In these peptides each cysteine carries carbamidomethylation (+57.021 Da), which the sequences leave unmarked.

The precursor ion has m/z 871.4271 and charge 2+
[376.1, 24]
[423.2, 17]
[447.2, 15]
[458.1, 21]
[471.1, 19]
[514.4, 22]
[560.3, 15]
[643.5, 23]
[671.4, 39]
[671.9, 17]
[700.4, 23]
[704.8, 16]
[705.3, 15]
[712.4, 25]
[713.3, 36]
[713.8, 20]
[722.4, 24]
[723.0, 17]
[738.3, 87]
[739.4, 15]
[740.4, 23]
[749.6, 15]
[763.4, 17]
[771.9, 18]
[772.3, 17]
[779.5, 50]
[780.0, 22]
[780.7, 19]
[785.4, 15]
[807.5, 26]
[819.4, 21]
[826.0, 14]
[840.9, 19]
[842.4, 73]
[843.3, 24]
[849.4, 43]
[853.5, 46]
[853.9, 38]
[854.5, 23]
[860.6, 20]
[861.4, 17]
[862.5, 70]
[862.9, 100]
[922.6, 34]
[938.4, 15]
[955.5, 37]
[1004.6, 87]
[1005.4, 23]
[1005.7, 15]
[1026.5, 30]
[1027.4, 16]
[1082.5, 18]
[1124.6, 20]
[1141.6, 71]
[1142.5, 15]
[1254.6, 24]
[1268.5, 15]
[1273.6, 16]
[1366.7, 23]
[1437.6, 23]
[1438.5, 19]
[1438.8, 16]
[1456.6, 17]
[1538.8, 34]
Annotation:
376.1  y4+
447.2  y5+ +A
763.4  y8+ +NTT
1004.6  y11+ +ALG
1141.6  y12+ +D(+21.98)
1254.6  y13+ +L
671.4  y14++ +S
1456.6  y15+ +D
779.5  y16++ +T
738.3  b7+
922.6  b9+ +AL
1366.7  b14+
1437.6  b15+ +A
1538.8  b16+ +T
1124.6  y12-NH3+
862.9  parent-H2O++
739.4  b7+ iso1
1005.4  y11+ iso1
1142.5  y12+ iso1
1438.5  b15+ iso1
Candidate: AITDSLDALGNTTAATGK + a sodium ion in place of a proton (+21.982 Da) (site open)
Estimated probability: 90%
Species: Prymnesium parvum

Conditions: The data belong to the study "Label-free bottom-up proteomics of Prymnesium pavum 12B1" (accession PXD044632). Material from Prymnesium parvum was analysed. Recorded for this sample: strain: 12B1; material: lyophilized cell pellet; extract: tryptic peptides (urea/SDS lysate). Peptides were produced with trypsin as the protease. Tandem mass spectra were obtained on Orbitrap Fusion by means of CID fragmentation. Low-resolution MS/MS; allow 0.5 m/z on fragment masses.